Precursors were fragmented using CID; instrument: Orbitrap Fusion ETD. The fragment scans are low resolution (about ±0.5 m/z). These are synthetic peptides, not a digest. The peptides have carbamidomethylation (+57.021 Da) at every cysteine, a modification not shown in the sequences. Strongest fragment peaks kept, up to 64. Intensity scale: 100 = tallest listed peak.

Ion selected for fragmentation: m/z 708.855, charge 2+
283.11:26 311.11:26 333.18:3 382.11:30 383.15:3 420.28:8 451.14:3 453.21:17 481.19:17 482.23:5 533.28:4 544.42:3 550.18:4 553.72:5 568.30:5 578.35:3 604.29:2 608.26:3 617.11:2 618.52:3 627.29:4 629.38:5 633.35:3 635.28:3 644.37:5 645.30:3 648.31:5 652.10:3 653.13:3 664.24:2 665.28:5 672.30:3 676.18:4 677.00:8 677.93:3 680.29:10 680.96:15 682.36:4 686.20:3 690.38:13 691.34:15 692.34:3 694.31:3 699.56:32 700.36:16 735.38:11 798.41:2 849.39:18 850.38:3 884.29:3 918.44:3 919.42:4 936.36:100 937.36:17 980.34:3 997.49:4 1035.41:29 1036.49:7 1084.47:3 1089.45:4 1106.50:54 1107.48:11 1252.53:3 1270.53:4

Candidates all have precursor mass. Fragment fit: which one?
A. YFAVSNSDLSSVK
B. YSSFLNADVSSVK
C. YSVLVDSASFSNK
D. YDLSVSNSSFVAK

A; YFAVSNSDLSSVK. Number of matched b and y ions: 20 for A, 6 for B, 4 for C and 5 for D.

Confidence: 99%
Peak identities: 283.11 (a2), 311.11 (b2), 333.18 (y3), 382.11 (b3), 383.15 (b3+i), 420.28 (y4), 453.21 (a4), 481.19 (b4), 482.23 (b4+i), 533.28 (y5), 550.18 (b5-H2O), 553.72 (y11²⁺), 568.30 (b5), 627.29 (y12²⁺), 648.31 (y6), 664.24 (b6-H2O), 665.28 (b6-NH3), 682.36 (b6), 699.56 (precursor-H2O²⁺), 735.38 (y7), 849.39 (y8), 850.38 (y8+i), 884.29 (b8), 918.44 (y9-H2O), 919.42 (y9-NH3), 936.36 (y9), 937.36 (y9+i), 980.34 (b9-NH3), 997.49 (b9), 1035.41 (y10), 1036.49 (y10+i), 1084.47 (b10), 1089.45 (y11-NH3), 1106.50 (y11), 1107.48 (y11+i), 1252.53 (b12-H2O), 1270.53 (b12)